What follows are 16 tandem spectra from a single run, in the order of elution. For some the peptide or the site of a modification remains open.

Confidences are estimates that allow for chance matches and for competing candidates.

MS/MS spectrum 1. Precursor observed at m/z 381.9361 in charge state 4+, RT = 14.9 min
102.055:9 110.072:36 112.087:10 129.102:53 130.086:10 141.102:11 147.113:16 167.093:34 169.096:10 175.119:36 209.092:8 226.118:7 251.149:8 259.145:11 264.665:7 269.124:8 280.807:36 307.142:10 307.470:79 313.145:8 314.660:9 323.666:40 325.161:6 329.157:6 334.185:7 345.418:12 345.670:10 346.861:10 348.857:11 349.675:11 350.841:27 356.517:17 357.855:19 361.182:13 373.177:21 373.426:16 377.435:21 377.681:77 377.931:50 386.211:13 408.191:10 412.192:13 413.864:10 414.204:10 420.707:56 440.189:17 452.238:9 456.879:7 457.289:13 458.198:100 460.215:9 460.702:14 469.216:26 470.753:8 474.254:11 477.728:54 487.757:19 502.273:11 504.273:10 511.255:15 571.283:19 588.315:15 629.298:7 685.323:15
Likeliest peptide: ERGDINH[Carbamidomethyl]ERGER
Conf.: favoured
Lower-ranked matches: none
Fragment assignments: 102.06 a_1, 110.07 H immonium, 112.09 R-NH3 immonium, 175.12 y_1, 259.15 y_4++, 269.12 b_2-NH3, 280.81 y_6+++, 314.66 y_5-H2O++, 323.67 y_5++, 325.16 b_3-H2O, 329.16 int RGD, 349.68 y_11++++, 356.52 y_8+++, 361.18 y_3, 377.44 precursor-H2O++++, 377.68 precursor-NH3++++, 377.93 precursor-NH3++++ 13C, 412.19 y_6-NH3++, 413.86 y_10+++, 420.71 y_6++, 440.19 b_4-H2O, 458.20 b_4, 469.22 y_7-NH3++, 477.73 y_7++, 571.28 b_5, 629.30 y_5-NH3, 685.32 b_6

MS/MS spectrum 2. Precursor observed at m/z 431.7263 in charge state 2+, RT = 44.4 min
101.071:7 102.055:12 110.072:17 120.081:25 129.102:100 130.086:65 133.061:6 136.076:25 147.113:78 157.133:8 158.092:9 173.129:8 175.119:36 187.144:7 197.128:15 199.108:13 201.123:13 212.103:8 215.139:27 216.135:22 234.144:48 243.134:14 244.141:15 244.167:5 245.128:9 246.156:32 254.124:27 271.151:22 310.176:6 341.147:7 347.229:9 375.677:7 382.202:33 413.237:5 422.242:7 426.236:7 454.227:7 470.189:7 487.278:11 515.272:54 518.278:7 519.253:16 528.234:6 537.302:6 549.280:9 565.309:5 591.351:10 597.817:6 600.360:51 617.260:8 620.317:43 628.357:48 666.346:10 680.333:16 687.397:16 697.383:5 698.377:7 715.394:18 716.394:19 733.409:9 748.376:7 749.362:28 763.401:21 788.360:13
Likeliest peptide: IEASLC[Propionamide]R
Conf.: outside chance
Lower-ranked matches: none
Fragment assignments: 102.06 E immonium, 158.09 y_1-NH3, 175.12 y_1, 215.14 a_2, 243.13 b_2, 549.28 y_4, 620.32 y_5, 749.36 y_6

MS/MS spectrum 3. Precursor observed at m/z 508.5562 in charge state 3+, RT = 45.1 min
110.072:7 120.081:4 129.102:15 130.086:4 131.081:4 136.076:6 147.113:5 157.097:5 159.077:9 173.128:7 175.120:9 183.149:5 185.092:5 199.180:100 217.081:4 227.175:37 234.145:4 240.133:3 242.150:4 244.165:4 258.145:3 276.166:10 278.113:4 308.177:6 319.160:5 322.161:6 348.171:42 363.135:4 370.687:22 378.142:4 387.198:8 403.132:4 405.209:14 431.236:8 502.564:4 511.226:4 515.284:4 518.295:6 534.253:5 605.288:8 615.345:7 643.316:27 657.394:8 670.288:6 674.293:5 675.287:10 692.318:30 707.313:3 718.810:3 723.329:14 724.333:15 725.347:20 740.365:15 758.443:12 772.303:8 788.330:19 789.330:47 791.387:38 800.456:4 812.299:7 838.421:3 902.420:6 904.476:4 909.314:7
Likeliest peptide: SPDC[Carbamidomethyl]THD[Dehydrated]NPLETR
Conf.: outside chance
Lower-ranked matches: SPD[Dehydrated]C[Carbamidomethyl]THDNPLETR - outside chance; SPDC[Carbamidomethyl]T[Dehydrated]HDNPLETR - outside chance
The fragments leave the site open.
Fragment assignments (first sequence): 110.07 H immonium, 157.10 a_2, 175.12 y_1, 185.09 b_2, 276.17 y_2, 308.18 y_5++, 387.20 y_3-H2O, 405.21 y_3, 518.30 y_4, 615.35 y_5, 670.29 y_11++, 718.81 y_12++, 909.31 b_8

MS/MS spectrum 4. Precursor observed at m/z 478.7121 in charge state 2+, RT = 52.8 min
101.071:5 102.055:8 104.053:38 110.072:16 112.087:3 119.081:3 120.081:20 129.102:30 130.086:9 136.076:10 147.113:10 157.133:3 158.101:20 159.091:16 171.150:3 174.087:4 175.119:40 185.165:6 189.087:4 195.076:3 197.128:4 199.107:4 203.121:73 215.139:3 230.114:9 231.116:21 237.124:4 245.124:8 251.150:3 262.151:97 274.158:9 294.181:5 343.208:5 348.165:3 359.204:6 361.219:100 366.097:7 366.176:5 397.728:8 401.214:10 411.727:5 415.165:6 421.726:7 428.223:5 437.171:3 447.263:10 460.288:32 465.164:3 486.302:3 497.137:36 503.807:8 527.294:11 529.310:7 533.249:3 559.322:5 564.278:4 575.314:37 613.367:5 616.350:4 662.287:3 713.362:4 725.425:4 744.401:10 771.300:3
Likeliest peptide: MVC[Trioxidation]DVVSR
Conf.: probable
Lower-ranked matches: none
Chemical formula: C36H65N11O15S2
Bond coverage: 6 of 7
Order not fixed by the main ion series: M1-V2
Fragment assignments: 104.05 M immonium, 112.09 R-NH3 immonium, 175.12 y_1, 203.12 a_2, 231.12 b_2, 245.12 y_2-NH3, 262.15 y_2, 343.21 y_3-H2O, 361.22 y_3, 366.10 int VC[Trioxidation]D, 460.29 y_4, 465.16 int VC[Trioxidation]DV, 497.14 b_4, 575.31 y_5

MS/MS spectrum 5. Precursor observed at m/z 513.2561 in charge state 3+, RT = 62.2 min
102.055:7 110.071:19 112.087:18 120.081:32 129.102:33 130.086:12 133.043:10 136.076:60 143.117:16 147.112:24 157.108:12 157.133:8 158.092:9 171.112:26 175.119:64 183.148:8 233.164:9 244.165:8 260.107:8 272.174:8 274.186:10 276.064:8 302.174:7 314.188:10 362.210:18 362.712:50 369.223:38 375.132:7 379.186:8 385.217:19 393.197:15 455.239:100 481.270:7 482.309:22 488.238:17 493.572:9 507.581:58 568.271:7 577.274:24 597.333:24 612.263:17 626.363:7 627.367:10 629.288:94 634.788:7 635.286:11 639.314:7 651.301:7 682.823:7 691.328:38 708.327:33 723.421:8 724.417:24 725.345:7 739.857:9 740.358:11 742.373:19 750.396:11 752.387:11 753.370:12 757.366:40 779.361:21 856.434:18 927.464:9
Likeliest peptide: RLDEDLAGYC[Carbamidomethyl]R[Methyl]R
Conf.: probable
Lower-ranked matches: none
Chemical formula: C63H104N22O21S
Bond coverage: 7 of 11
Order not fixed by the main ion series: E4-D5, G8-R11
Fragment assignments: 102.06 E immonium, 112.09 R-NH3 immonium, 133.04 C(cam) immonium, 136.08 Y immonium, 157.11 y_1-H2O, 158.09 y_1-NH3, 175.12 y_1, 385.22 b_3, 455.24 y_7++, 488.24 y_3-NH3, 507.58 precursor-NH3+++, 568.27 y_9-H2O++, 577.27 y_9++, 612.26 b_5-NH3, 629.29 b_5, 634.79 y_10++, 635.29 y_10++ 13C, 651.30 y_4-NH3, 682.82 y_11-NH3++, 691.33 y_11++, 708.33 y_5-NH3, 725.35 y_5, 742.37 b_6, 779.36 y_6-NH3

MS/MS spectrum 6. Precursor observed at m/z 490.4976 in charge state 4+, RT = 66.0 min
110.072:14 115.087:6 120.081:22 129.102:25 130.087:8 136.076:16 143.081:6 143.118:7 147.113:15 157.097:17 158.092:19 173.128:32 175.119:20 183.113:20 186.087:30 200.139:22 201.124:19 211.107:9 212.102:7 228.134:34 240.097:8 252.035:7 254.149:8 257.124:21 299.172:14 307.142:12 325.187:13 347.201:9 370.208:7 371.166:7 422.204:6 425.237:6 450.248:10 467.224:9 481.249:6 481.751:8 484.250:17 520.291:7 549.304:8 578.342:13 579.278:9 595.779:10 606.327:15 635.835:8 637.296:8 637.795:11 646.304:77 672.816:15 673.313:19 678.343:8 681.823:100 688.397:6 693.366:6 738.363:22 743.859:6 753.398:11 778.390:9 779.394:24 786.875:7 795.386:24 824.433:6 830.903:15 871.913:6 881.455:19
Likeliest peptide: INAANIATD[Dehydrated]DERDKFAGR
Conf.: outside chance
Lower-ranked matches: INAANIATDD[Dehydrated]ERDKFAGR - outside chance; INAANIATDDE[Dehydrated]RDKFAGR - outside chance
The fragments leave the site open.
Fragment assignments (first sequence): 115.09 int AA-CO, 120.08 F immonium, 143.08 int AA, 158.09 y_1-NH3, 175.12 y_1, 186.09 int NA, 200.14 a_2, 211.11 b_2-NH3, 228.13 b_2, 257.12 int NAA, 299.17 b_3, 370.21 b_4, 371.17 int NAAN, 425.24 y_7++, 450.25 y_4, 467.22 b_5-NH3, 481.25 y_8-NH3++, 481.75 y_8-NH3++ 13C, 484.25 b_5, 578.34 y_5, 595.78 y_10++, 637.30 y_11-H2O++, 637.80 y_11-NH3++, 646.30 y_11++, 672.82 y_12-H2O++, 673.31 y_12-NH3++, 681.82 y_12++, 693.37 y_6, 738.36 y_13++, 786.88 y_14-NH3++, 795.39 y_14++, 830.90 y_15++

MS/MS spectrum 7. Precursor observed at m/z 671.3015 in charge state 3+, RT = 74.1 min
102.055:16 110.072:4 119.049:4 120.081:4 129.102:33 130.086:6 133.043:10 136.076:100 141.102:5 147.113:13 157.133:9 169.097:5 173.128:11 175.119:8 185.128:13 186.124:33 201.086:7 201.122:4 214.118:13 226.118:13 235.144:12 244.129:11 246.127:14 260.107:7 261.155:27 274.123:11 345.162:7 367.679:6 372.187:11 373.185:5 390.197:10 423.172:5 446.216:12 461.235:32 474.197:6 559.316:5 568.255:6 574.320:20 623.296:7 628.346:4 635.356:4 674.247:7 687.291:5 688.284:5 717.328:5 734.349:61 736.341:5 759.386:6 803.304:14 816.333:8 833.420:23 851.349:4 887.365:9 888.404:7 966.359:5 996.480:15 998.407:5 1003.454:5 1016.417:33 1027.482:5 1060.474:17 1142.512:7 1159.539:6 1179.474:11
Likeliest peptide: NVDKN[Deamidated]DEAEYVC[Carbamidomethyl]IAENK
Conf.: probable
Lower-ranked matches: N[Deamidated]VDKNDEAEYVC[Carbamidomethyl]IAENK - outside chance
The fragments leave the site open.
Chemical formula: C83H130N22O34S
Bond coverage: 12 of 16
Order not fixed by the main ion series: N1-V2, D3-D6
Fragment assignments (first sequence): 102.06 E immonium, 129.10 y_1-H2O, 130.09 y_1-NH3, 133.04 C(cam) immonium, 136.08 Y immonium, 147.11 y_1, 157.13 int IA-CO, 185.13 int IA, 186.12 a_2, 201.09 int EA, 214.12 b_2, 244.13 y_2-NH3, 246.13 int C[Carbamidomethyl]I-CO, 260.11 int VC[Carbamidomethyl], 261.16 y_2, 274.12 int C[Carbamidomethyl]I, 367.68 y_6++, 372.19 y_3-H2O, 390.20 y_3, 423.17 int YVC[Carbamidomethyl], 461.24 y_4, 574.32 y_5, 687.29 b_6, 717.33 y_6-NH3, 734.35 y_6, 816.33 b_7, 833.42 y_7, 887.37 b_8, 996.48 y_8, 998.41 b_9-H2O, 1016.42 b_9, 1179.47 b_10

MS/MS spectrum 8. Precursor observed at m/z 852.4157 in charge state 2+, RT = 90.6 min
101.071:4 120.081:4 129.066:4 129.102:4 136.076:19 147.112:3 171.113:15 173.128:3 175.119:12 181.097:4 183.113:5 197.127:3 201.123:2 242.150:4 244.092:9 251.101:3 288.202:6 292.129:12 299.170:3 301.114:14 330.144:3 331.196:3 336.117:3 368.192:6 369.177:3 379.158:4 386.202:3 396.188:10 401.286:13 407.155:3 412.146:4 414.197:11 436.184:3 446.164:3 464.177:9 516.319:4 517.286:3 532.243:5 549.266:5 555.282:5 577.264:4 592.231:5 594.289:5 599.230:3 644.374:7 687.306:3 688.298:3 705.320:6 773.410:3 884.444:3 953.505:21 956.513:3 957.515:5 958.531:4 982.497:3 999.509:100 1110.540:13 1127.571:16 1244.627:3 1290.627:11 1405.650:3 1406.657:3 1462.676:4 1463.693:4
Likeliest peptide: IGAGDYQPT[Formyl]EQDILR
Conf.: probable
Lower-ranked matches: none
Chemical formula: C73H114N20O27
Bond coverage: 12 of 14
Order not fixed by the main ion series: I1-G2, P8-T9
Fragment assignments: 101.07 Q immonium, 129.07 int GA, 136.08 Y immonium, 171.11 b_2, 175.12 y_1, 242.15 b_3, 244.09 int QD, 288.20 y_2, 292.13 int YQ, 299.17 b_4, 301.11 int GAGD, 336.12 int GDY, 386.20 a_5, 396.19 b_5-H2O, 401.29 y_3, 407.16 int DYQ, 414.20 b_5, 464.18 int GDYQ, 516.32 y_4, 549.27 a_6, 555.28 y_9-H2O++, 577.26 b_6, 599.23 int PT[Formyl]EQD, 644.37 y_5, 687.31 b_7-H2O, 688.30 b_7-NH3, 705.32 b_7, 773.41 y_6, 884.44 y_7-H2O, 999.51 y_8, 1110.54 y_9-NH3, 1127.57 y_9, 1290.63 y_10, 1405.65 y_11, 1406.66 y_11 13C, 1462.68 y_12

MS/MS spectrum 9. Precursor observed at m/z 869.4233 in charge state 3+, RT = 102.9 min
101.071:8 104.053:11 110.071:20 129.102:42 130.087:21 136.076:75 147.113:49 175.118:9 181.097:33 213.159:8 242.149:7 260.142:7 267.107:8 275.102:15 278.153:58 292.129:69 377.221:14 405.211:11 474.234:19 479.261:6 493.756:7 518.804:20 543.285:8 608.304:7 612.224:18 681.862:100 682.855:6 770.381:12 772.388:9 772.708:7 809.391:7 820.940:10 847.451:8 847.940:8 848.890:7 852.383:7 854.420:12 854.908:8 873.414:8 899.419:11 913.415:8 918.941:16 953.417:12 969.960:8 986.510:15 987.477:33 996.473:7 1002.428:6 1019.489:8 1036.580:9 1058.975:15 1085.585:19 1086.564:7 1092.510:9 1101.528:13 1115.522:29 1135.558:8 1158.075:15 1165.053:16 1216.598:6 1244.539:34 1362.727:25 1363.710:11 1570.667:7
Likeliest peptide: YQLS[Formyl]IHETEDPNDNRYLLVMK
Conf.: favoured
Lower-ranked matches: none
Fragment assignments: 101.07 Q immonium, 104.05 M immonium, 110.07 H immonium, 129.10 y_1-H2O, 130.09 y_1-NH3, 136.08 Y immonium, 147.11 y_1, 213.16 int LV, 242.15 int QL, 260.14 y_2-H2O, 267.11 int HE, 275.10 b_2-NH3, 278.15 y_2, 292.13 b_2, 377.22 y_3, 405.21 b_3, 479.26 int LS[Formyl]IH, 518.80 y_8++, 681.86 y_11++, 770.38 b_6, 854.42 y_14++, 899.42 b_7, 918.94 y_15++, 987.48 y_16++, 1002.43 b_16++, 1058.98 b_17++, 1092.51 y_18-H2O++, 1101.53 y_18++, 1115.52 b_18++, 1158.08 y_19++, 1165.05 b_19++, 1244.54 b_10, 1362.73 y_11, 1570.67 b_13

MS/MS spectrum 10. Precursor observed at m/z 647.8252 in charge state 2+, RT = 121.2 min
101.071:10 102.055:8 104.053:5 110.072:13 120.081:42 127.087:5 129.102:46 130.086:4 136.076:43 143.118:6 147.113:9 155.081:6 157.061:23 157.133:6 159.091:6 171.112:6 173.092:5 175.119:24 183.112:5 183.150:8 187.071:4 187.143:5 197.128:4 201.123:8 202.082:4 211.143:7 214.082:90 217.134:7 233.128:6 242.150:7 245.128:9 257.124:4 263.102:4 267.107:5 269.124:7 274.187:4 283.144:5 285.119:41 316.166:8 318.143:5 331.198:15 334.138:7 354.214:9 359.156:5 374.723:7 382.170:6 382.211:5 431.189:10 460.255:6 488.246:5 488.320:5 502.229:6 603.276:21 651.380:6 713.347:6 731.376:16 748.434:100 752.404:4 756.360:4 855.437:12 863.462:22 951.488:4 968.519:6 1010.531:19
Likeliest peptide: [Formyl]-AGGAFDPYTLVR
Conf.: probable
Lower-ranked matches: none
Chemical formula: C59H87N15O18
Bond coverage: 9 of 11
Order not fixed by the main ion series: A1-G2, T9-L10
Fragment assignments: 120.08 F immonium, 136.08 Y immonium, 157.06 b_2, 175.12 y_1, 214.08 b_3, 257.12 a_4, 263.10 int FD, 267.11 b_4-H2O, 274.19 y_2, 285.12 b_4, 334.14 int AFD, 374.72 y_6++, 488.32 y_4, 651.38 y_5, 748.43 y_6, 863.46 y_7, 1010.53 y_8

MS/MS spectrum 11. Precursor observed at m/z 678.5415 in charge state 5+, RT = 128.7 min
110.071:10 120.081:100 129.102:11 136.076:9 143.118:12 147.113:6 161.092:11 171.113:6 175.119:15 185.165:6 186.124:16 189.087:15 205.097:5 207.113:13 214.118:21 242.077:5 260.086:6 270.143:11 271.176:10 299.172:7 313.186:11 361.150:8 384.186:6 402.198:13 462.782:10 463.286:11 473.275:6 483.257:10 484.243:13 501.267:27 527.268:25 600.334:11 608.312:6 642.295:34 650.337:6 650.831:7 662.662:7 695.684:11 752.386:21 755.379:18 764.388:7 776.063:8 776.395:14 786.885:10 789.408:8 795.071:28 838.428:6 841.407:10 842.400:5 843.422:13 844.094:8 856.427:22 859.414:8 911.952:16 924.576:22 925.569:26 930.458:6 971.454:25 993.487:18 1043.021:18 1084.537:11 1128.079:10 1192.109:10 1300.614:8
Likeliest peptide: TSVNVVGDSFGAGIVYHLSK[Carbamidomethyl]SELDTIDSQHR
Conf.: favoured
Lower-ranked matches: none
Fragment assignments: 110.07 H immonium, 120.08 F immonium, 136.08 Y immonium, 143.12 int GI-CO, 161.09 a_2, 171.11 int GI, 175.12 y_1, 186.12 int VN-CO, 189.09 b_2, 205.10 int FG, 214.12 int VN, 242.08 int GDS-H2O, 260.09 int GDS, 270.14 b_3-H2O, 299.17 int GAGI, 313.19 int VNV, 384.19 b_4-H2O, 402.20 b_4, 473.28 a_5, 483.26 b_5-H2O, 484.24 b_5-NH3, 501.27 b_5, 527.27 y_4, 600.33 b_6, 608.31 y_15+++, 642.30 y_5, 662.66 y_16+++, 695.68 y_17+++, 752.39 y_19+++, 755.38 y_6, 776.06 y_20+++, 776.40 y_20+++ 13C, 786.89 y_13++, 795.07 y_21+++, 841.41 b_9-H2O, 843.42 y_14++, 844.09 y_22+++, 856.43 y_7, 859.41 b_9, 911.95 y_15++, 930.46 y_25+++, 971.45 y_8, 993.49 y_16++, 1043.02 y_17++, 1084.54 y_9, 1128.08 y_19++, 1192.11 y_21++, 1300.61 y_11

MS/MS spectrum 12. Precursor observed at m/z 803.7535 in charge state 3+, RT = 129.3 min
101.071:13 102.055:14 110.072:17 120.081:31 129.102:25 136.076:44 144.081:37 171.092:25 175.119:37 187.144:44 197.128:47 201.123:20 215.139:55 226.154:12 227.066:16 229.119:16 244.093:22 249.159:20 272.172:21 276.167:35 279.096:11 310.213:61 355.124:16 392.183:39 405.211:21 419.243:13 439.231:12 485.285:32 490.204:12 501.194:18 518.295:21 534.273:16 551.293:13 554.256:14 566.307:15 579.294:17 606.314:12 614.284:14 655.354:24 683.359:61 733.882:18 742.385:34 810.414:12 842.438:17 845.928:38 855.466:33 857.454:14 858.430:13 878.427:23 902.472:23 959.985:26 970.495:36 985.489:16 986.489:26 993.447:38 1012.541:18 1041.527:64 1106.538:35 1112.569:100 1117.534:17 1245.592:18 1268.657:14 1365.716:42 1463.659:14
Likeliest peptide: LTLYDIAH[Oxidation]TPGVAADLSHIETR
Conf.: probable
Lower-ranked matches: none
Chemical formula: C106H169N29O35
Bond coverage: 18 of 21
Order not fixed by the main ion series: L1-T2, L3-Y4, G11-V12
Fragment assignments: 102.06 E immonium, 110.07 H immonium, 136.08 Y immonium, 175.12 y_1, 187.14 a_2, 197.13 b_2-H2O, 201.12 int LS, 215.14 b_2, 229.12 int DI, 276.17 y_2, 279.10 int YD, 310.21 b_3-H2O, 392.18 int LYD, 405.21 y_3, 439.23 int IAH[Oxidation]T, 518.30 y_4, 606.31 b_5, 655.35 y_5, 683.36 y_13++, 733.88 y_14++, 742.39 y_6, 810.41 y_15++, 845.93 y_16++, 855.47 y_7, 902.47 y_17++, 959.99 y_18++, 970.50 y_8, 1041.53 y_9, 1112.57 y_10, 1268.66 y_12, 1365.72 y_13

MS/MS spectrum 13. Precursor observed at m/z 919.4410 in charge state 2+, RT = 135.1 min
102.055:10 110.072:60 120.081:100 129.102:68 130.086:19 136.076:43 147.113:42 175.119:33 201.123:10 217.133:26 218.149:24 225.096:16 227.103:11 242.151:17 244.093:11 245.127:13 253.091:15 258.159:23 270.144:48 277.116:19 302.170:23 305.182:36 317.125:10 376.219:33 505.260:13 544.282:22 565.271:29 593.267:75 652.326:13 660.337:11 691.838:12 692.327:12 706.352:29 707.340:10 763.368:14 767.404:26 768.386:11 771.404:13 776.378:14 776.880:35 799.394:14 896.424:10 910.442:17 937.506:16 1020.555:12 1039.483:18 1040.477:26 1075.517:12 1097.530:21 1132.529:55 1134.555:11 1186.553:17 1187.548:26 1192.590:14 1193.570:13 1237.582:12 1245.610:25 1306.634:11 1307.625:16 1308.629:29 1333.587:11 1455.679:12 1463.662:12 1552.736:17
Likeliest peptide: [Formyl]-QLADHLGFEFFEASAK
Conf.: probable
Lower-ranked matches: none
Chemical formula: C85H120N20O26
Bond coverage: 13 of 15
Order not fixed by the main ion series: Q1-L2, A3-D4
Fragment assignments: 102.06 E immonium, 110.07 H immonium, 120.08 F immonium, 129.10 y_1-H2O, 130.09 y_1-NH3, 147.11 y_1, 201.12 y_2-NH3, 218.15 y_2, 225.10 int DH-CO, 242.15 a_2, 253.09 int DH, 270.14 b_2, 277.12 int FE, 305.18 y_3, 376.22 y_4, 505.26 y_5, 565.27 a_5, 593.27 b_5, 652.33 y_6, 691.84 y_12++, 706.35 b_6, 763.37 b_7, 799.39 y_7, 910.44 b_8, 1039.48 b_9, 1075.52 y_9, 1132.53 y_10, 1186.55 b_10, 1245.61 y_11

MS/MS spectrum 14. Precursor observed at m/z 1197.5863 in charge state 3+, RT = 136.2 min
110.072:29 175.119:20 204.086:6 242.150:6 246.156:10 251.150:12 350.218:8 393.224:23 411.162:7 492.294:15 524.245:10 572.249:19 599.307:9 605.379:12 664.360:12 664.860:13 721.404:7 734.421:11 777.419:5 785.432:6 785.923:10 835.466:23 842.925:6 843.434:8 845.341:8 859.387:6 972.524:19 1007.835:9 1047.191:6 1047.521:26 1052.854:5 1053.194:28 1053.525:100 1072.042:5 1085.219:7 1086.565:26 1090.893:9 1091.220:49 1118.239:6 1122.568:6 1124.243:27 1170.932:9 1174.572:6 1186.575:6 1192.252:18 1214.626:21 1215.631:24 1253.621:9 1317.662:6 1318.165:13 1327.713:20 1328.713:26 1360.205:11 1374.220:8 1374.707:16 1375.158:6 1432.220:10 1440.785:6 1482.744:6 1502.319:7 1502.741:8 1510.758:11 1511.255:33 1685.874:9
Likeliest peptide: AC[Trioxidation]VIHGTDLKDFTSEQIDEILQNHTEIVFAR
Conf.: favoured
Lower-ranked matches: none
Fragment assignments: 110.07 H immonium, 175.12 y_1, 246.16 y_2, 350.22 int VIH, 393.22 y_3, 411.16 int HGTD, 492.29 y_4, 572.25 b_5, 599.31 y_10-NH3++, 605.38 y_5, 664.36 y_11++, 664.86 y_11++ 13C, 734.42 y_6, 785.43 y_13++, 835.47 y_7, 842.93 y_14++, 843.43 y_14++ 13C, 845.34 b_8, 972.52 y_8, 1086.57 y_9, 1214.63 y_10, 1215.63 y_10 13C, 1327.71 y_11, 1328.71 y_11 13C, 1440.79 y_12

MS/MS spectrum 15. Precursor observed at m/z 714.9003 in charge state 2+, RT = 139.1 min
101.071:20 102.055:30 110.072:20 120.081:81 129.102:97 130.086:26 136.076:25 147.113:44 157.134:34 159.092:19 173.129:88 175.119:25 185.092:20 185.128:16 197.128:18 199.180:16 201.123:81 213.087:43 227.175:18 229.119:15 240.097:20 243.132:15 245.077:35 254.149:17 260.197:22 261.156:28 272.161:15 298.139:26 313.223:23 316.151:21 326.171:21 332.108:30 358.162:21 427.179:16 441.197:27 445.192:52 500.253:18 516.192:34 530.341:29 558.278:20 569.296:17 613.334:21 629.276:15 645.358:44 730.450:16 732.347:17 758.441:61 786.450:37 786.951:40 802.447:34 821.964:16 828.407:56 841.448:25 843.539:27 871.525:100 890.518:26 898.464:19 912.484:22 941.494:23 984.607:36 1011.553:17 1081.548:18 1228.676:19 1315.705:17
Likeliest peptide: LSDEILIDILT[Formyl]R
Conf.: probable
Lower-ranked matches: none
Chemical formula: C63H109N15O22
Bond coverage: 8 of 11
Order not fixed by the main ion series: D8-T11
Fragment assignments: 102.06 E immonium, 173.13 a_2, 175.12 y_1, 201.12 b_2, 298.14 b_3-H2O, 316.15 b_3, 332.11 int SDE, 358.16 int DEI, 427.18 b_4-H2O, 445.19 b_4, 558.28 b_5, 645.36 y_5, 758.44 y_6, 871.53 y_7, 984.61 y_8, 1228.68 y_10, 1315.71 y_11

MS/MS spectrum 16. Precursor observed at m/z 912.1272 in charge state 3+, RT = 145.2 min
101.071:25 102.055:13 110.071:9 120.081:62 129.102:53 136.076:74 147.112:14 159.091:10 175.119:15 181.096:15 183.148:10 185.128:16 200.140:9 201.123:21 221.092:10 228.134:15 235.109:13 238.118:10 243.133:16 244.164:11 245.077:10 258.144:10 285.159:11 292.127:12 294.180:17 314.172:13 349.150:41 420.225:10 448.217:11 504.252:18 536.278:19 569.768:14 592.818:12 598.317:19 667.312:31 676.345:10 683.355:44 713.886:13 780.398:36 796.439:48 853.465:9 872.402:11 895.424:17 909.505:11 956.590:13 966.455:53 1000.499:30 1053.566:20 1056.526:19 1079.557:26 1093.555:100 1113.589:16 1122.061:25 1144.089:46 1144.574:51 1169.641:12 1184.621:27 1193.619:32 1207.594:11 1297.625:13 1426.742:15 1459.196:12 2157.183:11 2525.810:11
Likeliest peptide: YGQVTPLEIDILYQLADLYNASGR + a sodium ion in place of a proton (+21.982 Da) (site open)
Conf.: probable
Lower-ranked matches: none
Fragment assignments: 101.07 Q immonium, 136.08 Y immonium, 175.12 y_1, 221.09 b_2, 349.15 b_3, 420.23 a_4, 448.22 b_4, 504.25 y_5, 667.31 y_6, 780.40 y_7, 895.42 y_8, 966.46 y_9, 1079.56 y_10, 1093.56 y_19++, 1144.09 y_20++, 1184.62 y_21-H2O++, 1193.62 y_21++, 1207.59 y_11

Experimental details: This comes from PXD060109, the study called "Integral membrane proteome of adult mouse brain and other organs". Species: Mus musculus. Sample details: genotype: wild type; material: forebrain; extract: integral membrane fraction (carbonate-extracted); time: adult. The peptides come from proteins digested with trypsin.